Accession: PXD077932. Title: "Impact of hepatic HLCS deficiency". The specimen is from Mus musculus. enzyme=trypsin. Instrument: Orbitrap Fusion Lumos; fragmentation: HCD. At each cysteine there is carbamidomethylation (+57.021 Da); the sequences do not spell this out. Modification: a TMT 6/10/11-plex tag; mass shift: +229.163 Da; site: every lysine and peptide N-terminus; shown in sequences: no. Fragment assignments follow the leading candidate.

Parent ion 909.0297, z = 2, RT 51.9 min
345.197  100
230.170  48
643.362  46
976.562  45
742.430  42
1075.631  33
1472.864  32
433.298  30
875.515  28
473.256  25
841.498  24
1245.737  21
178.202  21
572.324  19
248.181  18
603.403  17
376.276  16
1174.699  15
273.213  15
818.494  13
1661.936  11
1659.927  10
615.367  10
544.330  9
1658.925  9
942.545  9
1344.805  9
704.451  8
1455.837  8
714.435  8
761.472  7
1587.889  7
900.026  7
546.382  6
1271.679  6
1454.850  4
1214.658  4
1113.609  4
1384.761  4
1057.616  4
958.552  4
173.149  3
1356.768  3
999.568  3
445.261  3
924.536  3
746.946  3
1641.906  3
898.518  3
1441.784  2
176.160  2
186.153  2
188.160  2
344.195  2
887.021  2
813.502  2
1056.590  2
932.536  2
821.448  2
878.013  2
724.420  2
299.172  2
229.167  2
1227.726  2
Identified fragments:
  376.276 y1 +K
  433.298 y2 +G
  546.382 y3 +I
  603.403 y4 +G
  704.451 y5 +T
  761.472 y6 +G
  818.494 y7 +G
  875.515 y8 +G
  976.562 y9 +T
  1075.631 y10 +V
  1174.699 y11 +V
  1245.737 y12 +A
  1344.805 y13 +V
  1472.864 y14 +Q
  345.197 b1 +N(deam)
  473.256 b2 +Q
  572.324 b3 +V
  643.362 b4 +A
  742.430 b5 +V
  841.498 b6 +V
  942.545 b7 +T
  999.568 b8 +G
  1056.590 b9 +G
  1113.609 b10 +G
  1214.658 b11 +T
  1271.679 b12 +G
  1384.761 b13 +I
  1441.784 b14 +G
  958.552 y9-H2O
  1057.616 y10-H2O
  1227.726 y12-H2O
  1454.850 y14-H2O
  1455.837 y14-NH3
  724.420 b5-H2O
  924.536 b7-H2O
  445.261 a2
  544.330 a3
  615.367 a4
  714.435 a5
  813.502 a6
  1356.768 a13
  900.026 prec-H2O++
  299.172 int. QVA
  230.170 whole tag
Candidate: N(deam)QVAVVTGGGTGIGK, 99%
PTMs: deamidation on N1
Formula: C73[13C]8H139N19[15N]2O25
Error: -0.6 ppm
Share of listed intensity explained: 85%
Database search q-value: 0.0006
Residues whose order the peaks leave open: none